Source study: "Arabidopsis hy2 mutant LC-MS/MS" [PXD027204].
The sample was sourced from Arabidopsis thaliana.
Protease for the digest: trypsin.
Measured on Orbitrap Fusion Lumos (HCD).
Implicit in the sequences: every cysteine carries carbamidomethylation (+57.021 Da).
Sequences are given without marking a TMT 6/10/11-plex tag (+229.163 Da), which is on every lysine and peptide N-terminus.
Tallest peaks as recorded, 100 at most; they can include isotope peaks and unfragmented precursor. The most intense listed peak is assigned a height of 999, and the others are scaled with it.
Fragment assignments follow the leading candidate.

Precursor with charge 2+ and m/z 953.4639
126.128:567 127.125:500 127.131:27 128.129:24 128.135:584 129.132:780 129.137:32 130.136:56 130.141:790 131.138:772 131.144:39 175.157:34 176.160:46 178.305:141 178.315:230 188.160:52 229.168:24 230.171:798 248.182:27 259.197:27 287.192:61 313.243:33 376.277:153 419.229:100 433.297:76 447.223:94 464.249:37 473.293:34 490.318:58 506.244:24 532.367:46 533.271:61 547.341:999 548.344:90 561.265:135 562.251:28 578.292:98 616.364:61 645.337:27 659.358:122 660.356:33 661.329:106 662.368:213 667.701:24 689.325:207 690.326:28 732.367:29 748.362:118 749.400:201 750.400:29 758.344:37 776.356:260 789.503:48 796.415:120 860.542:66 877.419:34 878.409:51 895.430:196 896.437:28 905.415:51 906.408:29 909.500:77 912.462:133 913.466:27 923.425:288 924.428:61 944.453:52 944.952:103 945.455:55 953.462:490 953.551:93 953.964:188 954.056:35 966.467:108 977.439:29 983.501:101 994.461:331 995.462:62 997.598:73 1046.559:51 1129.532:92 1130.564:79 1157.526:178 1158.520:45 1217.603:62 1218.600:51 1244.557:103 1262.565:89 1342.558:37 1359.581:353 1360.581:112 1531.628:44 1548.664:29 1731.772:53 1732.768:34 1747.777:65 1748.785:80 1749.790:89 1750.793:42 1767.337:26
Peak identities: 547.341 y3; 230.171 tag ion; 130.141 tag reporter; 129.132 tag reporter; 131.138 tag reporter; 128.135 tag reporter; 126.128 tag reporter; 127.125 tag reporter; 953.462 parent++; 1359.581 b10; 994.461 b7; 923.425 b6; 776.356 b5; 662.368 y4; 689.325 b4; 749.400 y5; 895.430 y6-NH3; 953.964 parent++ isotope; 1157.526 b8; 376.277 y1; 561.265 b3; 912.462 y6; 748.362 a5; 1360.581 b10 isotope; 966.467 y7-NH3; 661.329 a4; 944.952 parent-NH3++; 1244.557 b9; 983.501 y7; 419.229 a2; 447.223 b2; 1129.532 a8; 548.344 y3 isotope; 1130.564 y8; 1217.603 y9; 995.462 b7 isotope; 287.192 b1; 533.271 a3; 924.428 b6 isotope; 490.318 y2; 130.136 tag reporter; 945.455 parent-NH3++ isotope; 944.453 parent-H2O++; 905.415 b6-H2O; 1218.600 y9 isotope; 1158.520 b8 isotope; 131.144 tag reporter; 1342.558 b10-NH3; 758.344 b5-H2O; 473.293 y2-NH3; 129.137 tag reporter; 750.400 y5 isotope; 977.439 b7-NH3; 732.367 y5-NH3; 896.437 y6-NH3 isotope; 690.326 b4 isotope; 645.337 y4-NH3; 913.466 y6 isotope; 127.131 tag reporter; 259.197 a1; 128.129 tag reporter
Top hit: GCNQSFAYSN[Deamidated]GNK
Reliability: 99%
Elemental formula: C75[13C]8H126N20[15N]2O27S | Error: +2.1 ppm | Share of listed intensity explained: 83% | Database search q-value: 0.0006 | Residues the ladder does not order: none